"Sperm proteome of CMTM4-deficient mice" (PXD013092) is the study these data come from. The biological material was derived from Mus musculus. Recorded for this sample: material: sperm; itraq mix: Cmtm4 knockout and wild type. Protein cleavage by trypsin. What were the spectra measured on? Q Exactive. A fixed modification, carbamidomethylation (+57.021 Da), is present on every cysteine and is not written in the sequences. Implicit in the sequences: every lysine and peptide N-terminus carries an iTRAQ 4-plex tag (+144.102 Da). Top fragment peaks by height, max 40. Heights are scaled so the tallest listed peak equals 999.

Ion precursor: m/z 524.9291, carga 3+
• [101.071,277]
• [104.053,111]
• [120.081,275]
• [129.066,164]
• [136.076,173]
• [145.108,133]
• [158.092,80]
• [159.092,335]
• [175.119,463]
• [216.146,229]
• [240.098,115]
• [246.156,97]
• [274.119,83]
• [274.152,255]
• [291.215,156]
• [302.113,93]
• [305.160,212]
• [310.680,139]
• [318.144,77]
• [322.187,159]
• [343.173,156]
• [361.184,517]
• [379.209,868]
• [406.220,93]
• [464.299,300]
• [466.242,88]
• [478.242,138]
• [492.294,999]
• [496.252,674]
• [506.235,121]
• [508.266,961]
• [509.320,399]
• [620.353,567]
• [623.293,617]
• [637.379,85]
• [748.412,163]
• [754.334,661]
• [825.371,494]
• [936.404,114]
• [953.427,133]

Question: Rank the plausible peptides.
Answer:
- AYLQQAMDWFR: confident, 99%

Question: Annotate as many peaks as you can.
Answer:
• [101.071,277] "imm. Q"
• [104.053,111] "imm. M"
• [120.081,275] "imm. F"
• [129.066,164] "unknown"
• [136.076,173] "imm. Y"
• [145.108,133] "whole tag"
• [158.092,80] "y1-NH3"
• [159.092,335] "imm. W"
• [175.119,463] "y1"
• [216.146,229] "b1"
• [240.098,115] "unknown"
• [246.156,97] "unknown"
• [274.119,83] "int(DW-CO)"
• [274.152,255] "unknown"
• [291.215,156] "unknown"
• [302.113,93] "int(DW)"
• [305.160,212] "y2-NH3"
• [310.680,139] "unknown"
• [318.144,77] "unknown"
• [322.187,159] "y2"
• [343.173,156] "unknown"
• [361.184,517] "unknown"
• [379.209,868] "b2"
• [406.220,93] "unknown"
• [464.299,300] "a3"
• [466.242,88] "unknown"
• [478.242,138] "unknown"
• [492.294,999] "b3"
• [496.252,674] "unknown"
• [506.235,121] "unknown"
• [508.266,961] "y3"
• [509.320,399] "unknown"
• [620.353,567] "b4"
• [623.293,617] "y4"
• [637.379,85] "unknown"
• [748.412,163] "b5"
• [754.334,661] "y5"
• [825.371,494] "y6"
• [936.404,114] "y7-NH3"
• [953.427,133] "y7"

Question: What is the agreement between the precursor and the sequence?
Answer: A theoretical m/z of 524.9298 puts the error at -1.4 ppm.

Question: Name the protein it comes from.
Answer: Galactoside alpha-(1,2)-fucosyltransferase 1 (Fut1, O09160), residues 242 to 252.